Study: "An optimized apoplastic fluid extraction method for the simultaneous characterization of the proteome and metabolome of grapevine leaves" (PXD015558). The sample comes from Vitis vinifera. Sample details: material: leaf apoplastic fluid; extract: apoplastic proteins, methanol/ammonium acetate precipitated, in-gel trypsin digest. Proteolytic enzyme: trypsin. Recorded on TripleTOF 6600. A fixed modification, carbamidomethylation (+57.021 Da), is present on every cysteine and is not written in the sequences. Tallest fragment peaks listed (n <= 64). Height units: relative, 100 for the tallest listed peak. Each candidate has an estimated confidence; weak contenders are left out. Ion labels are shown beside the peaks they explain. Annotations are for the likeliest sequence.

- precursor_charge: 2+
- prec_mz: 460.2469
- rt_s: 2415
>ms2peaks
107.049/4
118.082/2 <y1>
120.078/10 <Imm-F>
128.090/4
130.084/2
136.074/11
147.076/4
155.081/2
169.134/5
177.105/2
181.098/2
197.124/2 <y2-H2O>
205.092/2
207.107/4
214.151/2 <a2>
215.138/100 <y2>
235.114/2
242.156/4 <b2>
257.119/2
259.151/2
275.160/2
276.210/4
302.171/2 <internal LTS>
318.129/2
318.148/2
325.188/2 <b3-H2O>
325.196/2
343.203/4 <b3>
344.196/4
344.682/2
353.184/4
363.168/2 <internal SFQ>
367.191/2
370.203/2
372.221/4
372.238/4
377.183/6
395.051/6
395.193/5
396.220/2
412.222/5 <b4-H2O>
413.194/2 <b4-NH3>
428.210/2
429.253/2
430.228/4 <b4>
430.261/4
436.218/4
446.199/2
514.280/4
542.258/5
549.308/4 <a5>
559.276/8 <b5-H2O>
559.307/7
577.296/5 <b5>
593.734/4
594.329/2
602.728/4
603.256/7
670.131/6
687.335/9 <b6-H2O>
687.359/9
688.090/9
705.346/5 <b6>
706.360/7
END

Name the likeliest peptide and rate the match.
#1 QLTSFQPV (0.99)

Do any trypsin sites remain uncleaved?
None present.

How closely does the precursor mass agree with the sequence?
Compared with the calculated m/z (460.2478), the error amounts to -2.0 ppm.

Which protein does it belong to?
Cystatin-1 (RAMDAZC7_0, A0A438H798), residues 228 to 235 (shared; other genes: 1).